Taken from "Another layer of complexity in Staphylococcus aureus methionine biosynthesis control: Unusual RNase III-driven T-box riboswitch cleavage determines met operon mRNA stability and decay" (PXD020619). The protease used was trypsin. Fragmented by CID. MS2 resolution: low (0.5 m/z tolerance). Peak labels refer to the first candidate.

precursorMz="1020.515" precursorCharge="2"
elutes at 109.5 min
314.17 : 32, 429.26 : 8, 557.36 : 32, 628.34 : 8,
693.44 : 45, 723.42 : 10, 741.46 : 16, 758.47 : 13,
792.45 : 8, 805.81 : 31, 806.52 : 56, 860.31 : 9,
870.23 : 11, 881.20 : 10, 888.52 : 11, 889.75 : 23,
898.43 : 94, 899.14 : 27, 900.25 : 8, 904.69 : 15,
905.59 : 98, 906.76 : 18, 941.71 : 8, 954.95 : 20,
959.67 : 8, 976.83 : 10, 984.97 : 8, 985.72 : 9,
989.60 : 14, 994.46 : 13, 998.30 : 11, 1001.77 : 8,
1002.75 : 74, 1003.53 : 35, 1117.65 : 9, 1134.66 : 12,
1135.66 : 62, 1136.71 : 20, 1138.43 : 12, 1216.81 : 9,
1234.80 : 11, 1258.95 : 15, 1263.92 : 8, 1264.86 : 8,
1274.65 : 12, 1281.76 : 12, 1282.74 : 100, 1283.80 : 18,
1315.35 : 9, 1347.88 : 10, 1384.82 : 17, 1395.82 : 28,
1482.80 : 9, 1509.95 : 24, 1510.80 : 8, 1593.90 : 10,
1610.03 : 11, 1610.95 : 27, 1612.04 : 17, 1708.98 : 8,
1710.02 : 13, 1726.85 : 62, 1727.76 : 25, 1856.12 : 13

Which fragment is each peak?
- y2, 314.17
- y3, 429.26
- y4, 557.36
- b6-NH3, 628.34
- y5, 693.44
- b7-NH3, 741.46
- b7, 758.47
- y13(2+), 805.81
- y6, 806.52
- y14(2+), 870.23
- b8-NH3, 888.52
- y15(2+), 898.43
- y7 or b8, 905.59
- y9-H2O or b10-H2O, 1117.65
- y9, 1135.66
- y9 13C, 1136.71
- b11, 1234.80
- y10, 1282.74
- y10 13C, 1283.80
- b12, 1347.88
- y11, 1395.82
- y12, 1509.95
- y12 13C, 1510.80
- b14-H2O or y13-NH3, 1593.90
- y13, 1610.95
- y13 13C, 1612.04
- b15-H2O, 1708.98
- b15-NH3, 1710.02
- b15, 1726.85
- b15 13C, 1727.76
- b16, 1856.12

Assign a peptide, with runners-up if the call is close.
MIGQTNLFDDVLK(+8)QDER(+10) (confident)

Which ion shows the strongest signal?
That peak, m/z 1282.74, is y10: the last 10 residues (FDDVLKQDER), charge 1+.

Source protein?
Uncharacterized protein (NWMN_1244, A0A0H3K8I0), residues 1 to 17.